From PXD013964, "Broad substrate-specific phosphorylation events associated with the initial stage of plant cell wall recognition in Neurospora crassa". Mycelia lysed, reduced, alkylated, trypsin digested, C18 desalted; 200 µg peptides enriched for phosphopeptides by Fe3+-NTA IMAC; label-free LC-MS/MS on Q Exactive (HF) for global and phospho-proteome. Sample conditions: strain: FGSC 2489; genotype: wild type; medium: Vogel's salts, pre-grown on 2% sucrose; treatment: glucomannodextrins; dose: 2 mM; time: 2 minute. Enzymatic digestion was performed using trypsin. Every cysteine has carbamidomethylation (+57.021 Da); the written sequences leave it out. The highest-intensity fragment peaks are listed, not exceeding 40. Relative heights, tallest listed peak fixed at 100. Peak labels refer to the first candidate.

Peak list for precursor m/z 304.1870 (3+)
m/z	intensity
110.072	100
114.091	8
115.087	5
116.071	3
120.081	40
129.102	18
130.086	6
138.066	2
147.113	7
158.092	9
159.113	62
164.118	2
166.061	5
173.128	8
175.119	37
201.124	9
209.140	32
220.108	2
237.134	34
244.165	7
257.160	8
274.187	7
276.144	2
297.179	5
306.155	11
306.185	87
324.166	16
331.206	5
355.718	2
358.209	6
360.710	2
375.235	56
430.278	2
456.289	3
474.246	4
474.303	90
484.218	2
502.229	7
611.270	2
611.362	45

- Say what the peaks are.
  y1 +R (175.119), y2 +V (274.187), y3 +T (375.235), y4 +V (474.303), y5 +H (611.362), y5++ (306.185), y6++ +V (355.718), b2 +IS (201.124), y1-NH3 (158.092), y2-NH3 (257.160), y3-NH3 (358.209), y4-H2O (456.289), y5-H2O++ (297.179), a2 (173.128), VH-CO internal (209.140), VH internal (237.134), SVH-H2O internal (306.155), SVH internal (324.166), imm(H) (110.072)

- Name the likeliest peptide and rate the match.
  ISVHVTVR - very high